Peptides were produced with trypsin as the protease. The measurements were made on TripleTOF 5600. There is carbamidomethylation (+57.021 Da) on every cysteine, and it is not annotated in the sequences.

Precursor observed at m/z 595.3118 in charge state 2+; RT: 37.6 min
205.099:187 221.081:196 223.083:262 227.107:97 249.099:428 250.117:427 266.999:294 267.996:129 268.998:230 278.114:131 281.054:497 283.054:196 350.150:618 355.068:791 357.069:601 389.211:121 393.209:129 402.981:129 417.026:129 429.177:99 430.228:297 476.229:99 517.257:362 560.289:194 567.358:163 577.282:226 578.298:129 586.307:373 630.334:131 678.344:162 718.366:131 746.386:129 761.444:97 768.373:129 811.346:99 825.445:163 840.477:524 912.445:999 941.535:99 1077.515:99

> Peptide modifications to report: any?
Yes. Present: cyclisation to pyroglutamate on the N-terminus.

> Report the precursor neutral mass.
1188.609 Da, where the mass equals 2 times (m/z − 1.00728).

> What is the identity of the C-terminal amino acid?
Lysine (K).

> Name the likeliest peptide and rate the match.
* [Gln->pyro-Glu]-QHTPILSPEGK - 0.98

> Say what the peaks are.
249.099 → b2
350.150 → b3
430.228 → y4
517.257 → y5
560.289 → b5
586.307 → prec-H2O^2
630.334 → y6
840.477 → y8
941.535 → y9

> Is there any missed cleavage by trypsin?
No site was missed.

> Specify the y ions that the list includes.
y4, y5, y6, y8 and y9.